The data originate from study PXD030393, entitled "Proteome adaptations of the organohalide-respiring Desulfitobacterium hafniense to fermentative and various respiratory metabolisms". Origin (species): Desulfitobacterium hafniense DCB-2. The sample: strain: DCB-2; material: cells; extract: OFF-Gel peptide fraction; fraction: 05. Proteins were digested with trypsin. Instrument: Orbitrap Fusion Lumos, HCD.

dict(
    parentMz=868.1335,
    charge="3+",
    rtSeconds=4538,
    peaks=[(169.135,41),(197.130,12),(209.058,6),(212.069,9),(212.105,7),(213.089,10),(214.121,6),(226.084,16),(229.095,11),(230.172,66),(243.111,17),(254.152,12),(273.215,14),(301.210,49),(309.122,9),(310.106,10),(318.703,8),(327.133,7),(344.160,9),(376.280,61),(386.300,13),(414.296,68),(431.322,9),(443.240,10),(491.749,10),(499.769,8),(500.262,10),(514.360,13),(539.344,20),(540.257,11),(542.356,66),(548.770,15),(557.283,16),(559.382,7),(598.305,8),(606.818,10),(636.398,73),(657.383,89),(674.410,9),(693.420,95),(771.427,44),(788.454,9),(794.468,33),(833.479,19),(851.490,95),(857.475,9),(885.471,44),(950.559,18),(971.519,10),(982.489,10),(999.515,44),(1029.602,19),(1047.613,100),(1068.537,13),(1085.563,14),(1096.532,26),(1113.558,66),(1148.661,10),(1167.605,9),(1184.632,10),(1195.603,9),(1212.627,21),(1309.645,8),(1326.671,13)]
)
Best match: [+229.1629]-ALQDNNNNVNQTPVGTGPYK[+229.1629], probability 99%
PTMs: a TMT 6/10/11-plex tag on the N-terminus and a TMT 6/10/11-plex tag on K20; Molecular formula: C106[13C]8H182N30[15N]2O37; Theoretical neutral mass: 2601.3553 Da; Species: Desulfitobacterium hafniense; Observed mass: 2601.379 Da; Order not shown by the fragments: none
Annotation: 169.135: int. PV-CO | 197.130: int. PV | 214.121: int. NV | 229.095: int. NN | 230.172: whole tag | 243.111: int. NQ | 254.152: int. PVG | 273.215: a1 | 301.210: b1 | 318.703: y3++ | 344.160: int. NQT | 376.280: y1 | 386.300: a2 | 414.296: b2 | 514.360: a3 | 539.344: y2 | 542.356: b3 | 636.398: y3 | 657.383: b4 | 693.420: y4 | 771.427: b5 | 794.468: y5 | 833.479: y6-H2O | 851.490: y6 | 857.475: a6 | 885.471: b6 | 950.559: y7 | 971.519: a7 | 982.489: b7-NH3 | 999.515: b7 | 1029.602: y8-H2O | 1047.613: y8 | 1085.563: a8 | 1096.532: b8-NH3 | 1113.558: b8 | 1148.661: y9 | 1184.632: a9 | 1195.603: b9-NH3 | 1212.627: b9 | 1309.645: b10-NH3 | 1326.671: b10